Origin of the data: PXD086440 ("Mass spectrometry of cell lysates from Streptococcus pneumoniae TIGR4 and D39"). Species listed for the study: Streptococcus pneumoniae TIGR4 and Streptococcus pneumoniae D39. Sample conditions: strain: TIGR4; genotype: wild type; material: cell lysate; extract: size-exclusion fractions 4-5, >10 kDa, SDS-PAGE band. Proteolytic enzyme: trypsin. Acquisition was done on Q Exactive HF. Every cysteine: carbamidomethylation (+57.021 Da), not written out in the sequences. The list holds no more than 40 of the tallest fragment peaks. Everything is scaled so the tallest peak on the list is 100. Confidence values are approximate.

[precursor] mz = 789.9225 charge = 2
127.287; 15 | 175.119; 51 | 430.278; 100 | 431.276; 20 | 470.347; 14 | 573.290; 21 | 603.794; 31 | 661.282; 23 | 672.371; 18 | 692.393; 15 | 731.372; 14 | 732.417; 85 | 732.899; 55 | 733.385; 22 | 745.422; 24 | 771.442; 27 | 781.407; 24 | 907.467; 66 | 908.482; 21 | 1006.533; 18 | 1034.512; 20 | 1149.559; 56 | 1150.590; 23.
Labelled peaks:
  175.119 y1+
  430.278 y4+
  573.290 b5+
  603.794 b12++
  672.371 b6+
  732.417 y14++
  781.407 p-NH3++
  907.467 y9+
  1006.533 y10+
  1149.559 b11+
Interpretation: DTSLRVPHGADGVVR, strong
Modifications: none; Molecular formula: C66H111N23O22; Calculated mass: 1577.8274 Da; Error: +1.9 ppm; Matched intensity: 62%; Bonds covered: 6 of 14; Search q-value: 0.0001; Protein match: DNA-directed RNA polymerase subunit beta (rpoB, Q04IK6); Protein positions: 870-884; Taxon: Streptococcus pneumoniae